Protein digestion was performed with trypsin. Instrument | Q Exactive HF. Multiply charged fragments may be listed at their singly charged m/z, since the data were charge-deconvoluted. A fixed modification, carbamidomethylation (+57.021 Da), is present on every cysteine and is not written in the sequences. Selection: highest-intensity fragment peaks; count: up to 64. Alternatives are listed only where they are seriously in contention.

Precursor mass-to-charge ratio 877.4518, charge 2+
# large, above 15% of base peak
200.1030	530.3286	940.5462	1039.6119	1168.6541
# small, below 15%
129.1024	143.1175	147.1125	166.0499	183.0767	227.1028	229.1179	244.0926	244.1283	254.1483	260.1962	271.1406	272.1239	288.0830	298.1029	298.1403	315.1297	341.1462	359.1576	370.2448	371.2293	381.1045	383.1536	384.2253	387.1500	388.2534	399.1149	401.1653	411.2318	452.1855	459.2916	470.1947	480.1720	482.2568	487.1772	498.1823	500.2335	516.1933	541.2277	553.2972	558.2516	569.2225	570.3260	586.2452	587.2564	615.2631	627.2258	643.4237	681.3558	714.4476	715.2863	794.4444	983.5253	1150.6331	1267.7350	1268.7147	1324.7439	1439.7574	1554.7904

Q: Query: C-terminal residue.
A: Lysine, written K.

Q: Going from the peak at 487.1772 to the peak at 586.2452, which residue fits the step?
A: Here the gap is 99.0680, a match for valine (V) with its residue mass of 99.0684.

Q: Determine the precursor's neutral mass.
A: That works out to 1752.889 Da: (m/z − 1.00728) × 2.

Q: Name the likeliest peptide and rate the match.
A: AQDN[+0.9840]GVEVPEAIAAQLK, confident, 99%

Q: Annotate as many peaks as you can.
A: 147.1125 y1 +K, 260.1962 y2 +L, 388.2534 y3 +Q, 459.2916 y4 +A, 530.3286 y5 +A, 714.4476 y7 +AI, 940.5462 y9 +PE, 1039.6119 y10 +V, 1168.6541 y11 +E, 1267.7350 y12 +V, 1324.7439 y13 +G, 1439.7574 y14 +N[+0.9840], 1554.7904 y15 +D, 200.1030 b2 +AQ, 315.1297 b3 +D, 487.1772 b5 +N[+0.9840]G, 586.2452 b6 +V, 715.2863 b7 +E, 129.1024 y1-H2O, 370.2448 y3-H2O, 371.2293 y3-NH3, 1150.6331 y11-H2O, 183.0767 b2-NH3, 298.1029 b3-NH3, 569.2225 b6-NH3, 558.2516 a6, 227.1028 internal-PE, 229.1179 internal-VE, 244.0926 internal-QD, 271.1406 internal-AAQ, 272.1239 internal-N[+0.9840]GV, 288.0830 internal-DN[+0.9840]G, 298.1403 internal-PEA, 384.2253 internal-IAAQ, 387.1500 internal-DN[+0.9840]GV, 401.1653 internal-N[+0.9840]GVE, 482.2568 internal-PEAIA, 553.2972 internal-PEAIAA

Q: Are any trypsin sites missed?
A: None present.

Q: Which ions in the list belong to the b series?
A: b2, b3, b5, b6 and b7.